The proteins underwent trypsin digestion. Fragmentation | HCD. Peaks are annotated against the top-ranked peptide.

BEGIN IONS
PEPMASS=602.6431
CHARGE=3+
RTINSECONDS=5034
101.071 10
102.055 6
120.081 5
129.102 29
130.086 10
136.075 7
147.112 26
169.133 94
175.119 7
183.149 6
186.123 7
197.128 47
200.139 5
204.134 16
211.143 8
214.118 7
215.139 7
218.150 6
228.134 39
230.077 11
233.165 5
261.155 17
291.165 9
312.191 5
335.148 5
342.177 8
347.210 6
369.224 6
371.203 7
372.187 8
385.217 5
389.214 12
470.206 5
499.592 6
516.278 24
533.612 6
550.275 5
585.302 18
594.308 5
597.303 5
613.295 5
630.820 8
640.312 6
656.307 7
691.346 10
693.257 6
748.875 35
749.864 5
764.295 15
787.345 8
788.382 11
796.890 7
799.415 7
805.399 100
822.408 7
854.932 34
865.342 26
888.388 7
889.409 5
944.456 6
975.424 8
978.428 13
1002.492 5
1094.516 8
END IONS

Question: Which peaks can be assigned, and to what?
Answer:
- 147.112: y1 +K
- 204.134: y2 +G
- 291.165: y3 +S
- 516.278: y6 +PGA
- 788.382: y9 +SNA
- 613.295: y13^2+
- 691.346: y14^2+ +R
- 805.399: y16^2+ +LD
- 854.932: y17^2+ +V
- 197.128: b2 +PV
- 129.102: y1-H2O
- 130.086: y1-NH3
- 186.123: y2-H2O
- 342.177: y8-H2O^2+
- 796.890: y16-NH3^2+
- 749.864: b15-NH3^2+
- 169.133: a2
- 385.217: internal LDR
- 101.071: imm. Q

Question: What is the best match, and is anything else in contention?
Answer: PVLDRPPQDSNAPGASGK
P(correct): 99%

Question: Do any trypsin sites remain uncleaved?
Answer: No missed cleavages.

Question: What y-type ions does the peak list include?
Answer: y1, y2, y3, y6, y9, y13, y14, y16 and y17.